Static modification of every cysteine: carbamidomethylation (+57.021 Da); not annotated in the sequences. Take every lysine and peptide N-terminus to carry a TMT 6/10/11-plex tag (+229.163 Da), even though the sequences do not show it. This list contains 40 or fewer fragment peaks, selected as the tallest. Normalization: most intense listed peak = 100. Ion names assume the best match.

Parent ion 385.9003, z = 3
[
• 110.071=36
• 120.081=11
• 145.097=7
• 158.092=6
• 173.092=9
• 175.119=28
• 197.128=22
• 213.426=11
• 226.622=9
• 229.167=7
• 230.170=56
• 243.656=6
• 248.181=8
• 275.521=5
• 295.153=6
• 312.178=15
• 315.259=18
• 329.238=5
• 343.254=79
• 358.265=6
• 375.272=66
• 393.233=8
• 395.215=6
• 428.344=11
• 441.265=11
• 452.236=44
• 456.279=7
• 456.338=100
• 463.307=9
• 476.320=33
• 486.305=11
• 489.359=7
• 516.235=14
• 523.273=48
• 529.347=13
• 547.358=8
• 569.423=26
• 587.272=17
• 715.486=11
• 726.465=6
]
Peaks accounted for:
175.119  y1 +R
312.178  y2 +H
516.235  y4 +GM[+15.9949]
587.272  y5 +A
343.254  b1 +L
456.338  b2 +L
569.423  b3 +L
158.092  y1-NH3
295.153  y2-NH3
395.215  y3-CH4SO
452.236  y4-CH4SO
523.273  y5-CH4SO
315.259  a1
428.344  a2
110.071  imm H
230.170  whole tag
Suggested sequence: LLLAGM[+15.9949]HR
Reliability: 99%
Formula: C48[13C]4H91N14[15N]O12S
Calculated monoisotopic mass: 1154.6797 Da
Precursor error: -0.5 ppm
Backbone bonds with an ion: 6 of 7
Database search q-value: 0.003
Species: Homo sapiens
Precursor neutral mass: 1154.679 Da

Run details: The biological material was derived from Homo sapiens. Sample conditions: material: esophageal biopsy; multiplexed: Barrett's esophagus, paired adjacent normal and non-Barrett's control biopsies. Peptides were generated by digestion with trypsin. Note that the instrument was Q Exactive HF-X. These are deconvoluted peaks, so an ion of higher charge, the precursor included, can appear at its 1+ m/z.